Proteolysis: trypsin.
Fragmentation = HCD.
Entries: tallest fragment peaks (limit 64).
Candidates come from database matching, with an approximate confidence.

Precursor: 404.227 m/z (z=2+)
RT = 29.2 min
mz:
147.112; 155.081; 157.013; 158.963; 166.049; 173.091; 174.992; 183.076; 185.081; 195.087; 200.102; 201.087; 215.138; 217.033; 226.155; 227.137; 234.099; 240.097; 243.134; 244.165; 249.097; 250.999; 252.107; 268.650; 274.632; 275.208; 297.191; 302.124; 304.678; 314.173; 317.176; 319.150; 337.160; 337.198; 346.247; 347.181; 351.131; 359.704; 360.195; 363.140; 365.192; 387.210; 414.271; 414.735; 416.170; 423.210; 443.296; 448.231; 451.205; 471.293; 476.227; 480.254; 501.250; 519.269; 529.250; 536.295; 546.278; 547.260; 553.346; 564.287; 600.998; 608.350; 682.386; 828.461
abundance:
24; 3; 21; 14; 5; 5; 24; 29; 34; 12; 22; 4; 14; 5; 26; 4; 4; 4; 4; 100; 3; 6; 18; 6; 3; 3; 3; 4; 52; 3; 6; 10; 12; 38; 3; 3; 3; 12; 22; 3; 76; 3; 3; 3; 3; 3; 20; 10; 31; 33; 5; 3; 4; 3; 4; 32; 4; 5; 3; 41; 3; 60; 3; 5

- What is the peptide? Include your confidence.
  #1 AQHGGIPK - 99%

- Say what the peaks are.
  [(147.11, "y1"), (244.17, "y2"), (414.27, "y4"), (471.29, "y5"), (608.35, "y6"), (304.68, "y6^2"), (200.10, "b2"), (337.16, "b3"), (451.21, "b5"), (564.29, "b6"), (226.16, "y2-18"), (227.14, "y2-17"), (360.20, "y7-17^2"), (183.08, "b2-17"), (319.15, "b3-18"), (546.28, "b6-18"), (547.26, "b6-17"), (423.21, "a5"), (536.30, "a6"), (195.09, "internal HG"), (252.11, "internal HGG"), (365.19, "internal HGGI")]

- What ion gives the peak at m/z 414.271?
  The annotation at m/z 414.271 is y4, which stands for the last 4 residues (GIPK), charge 1+.

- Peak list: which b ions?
  b2, b3, b5 and b6.